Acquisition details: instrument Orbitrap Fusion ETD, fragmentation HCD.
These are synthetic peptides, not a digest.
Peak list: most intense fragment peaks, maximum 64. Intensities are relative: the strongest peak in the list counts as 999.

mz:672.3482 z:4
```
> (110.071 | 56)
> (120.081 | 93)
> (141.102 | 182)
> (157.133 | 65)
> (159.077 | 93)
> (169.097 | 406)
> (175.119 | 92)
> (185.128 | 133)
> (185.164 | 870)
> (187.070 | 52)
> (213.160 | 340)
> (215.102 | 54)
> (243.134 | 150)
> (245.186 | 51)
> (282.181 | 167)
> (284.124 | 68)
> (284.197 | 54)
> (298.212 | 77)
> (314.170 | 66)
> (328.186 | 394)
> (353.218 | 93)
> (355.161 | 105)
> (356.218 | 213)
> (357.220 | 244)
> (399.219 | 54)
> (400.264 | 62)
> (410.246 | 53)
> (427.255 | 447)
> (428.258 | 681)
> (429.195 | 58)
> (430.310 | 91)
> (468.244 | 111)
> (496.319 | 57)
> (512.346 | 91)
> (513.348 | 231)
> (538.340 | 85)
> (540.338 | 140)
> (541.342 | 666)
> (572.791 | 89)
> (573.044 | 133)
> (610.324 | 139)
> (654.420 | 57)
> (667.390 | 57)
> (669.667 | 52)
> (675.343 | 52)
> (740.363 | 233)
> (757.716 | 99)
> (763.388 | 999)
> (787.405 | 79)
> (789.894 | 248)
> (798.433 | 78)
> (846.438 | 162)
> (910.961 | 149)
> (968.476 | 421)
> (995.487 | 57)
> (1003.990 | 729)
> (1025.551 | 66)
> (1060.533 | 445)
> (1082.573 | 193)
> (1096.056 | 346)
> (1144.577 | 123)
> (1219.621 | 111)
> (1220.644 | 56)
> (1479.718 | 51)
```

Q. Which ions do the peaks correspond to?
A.
m/z 110.071: immonium H
m/z 141.102: internal PA-CO
m/z 157.133: internal AI-CO
m/z 159.077: internal DA-CO
m/z 169.097: internal PA
m/z 175.119: y1
m/z 185.128: internal AI
m/z 185.164: internal LV-CO
m/z 187.070: internal DA
m/z 213.160: internal LV
m/z 215.102: b2
m/z 243.134: internal EL
m/z 282.181: internal AIP
m/z 353.218: internal AIPA
m/z 399.219: b4
m/z 429.195: internal LADE
m/z 468.244: internal PALAD
m/z 538.340: y4
m/z 610.324: y10 2+
m/z 667.390: y5
m/z 669.667: y17 3+
m/z 740.363: y12 2+
m/z 763.388: y20 3+
m/z 789.894: y13 2+
m/z 798.433: y6
m/z 846.438: y14 2+
m/z 910.961: y15 2+
m/z 968.476: y16 2+
m/z 1003.990: y17 2+
m/z 1025.551: y8
m/z 1060.533: y18 2+
m/z 1082.573: y9
m/z 1096.056: y19 2+
m/z 1144.577: y20 2+
m/z 1219.621: y10
m/z 1220.644: y10 13C
m/z 1479.718: y12

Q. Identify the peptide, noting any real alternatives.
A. VDAIPALADELVMEHGNLMEHLLR - high

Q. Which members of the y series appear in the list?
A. y1, y4, y5, y6, y8, y9, y10, y12, y13, y14, y15, y16, y17, y18, y19 and y20.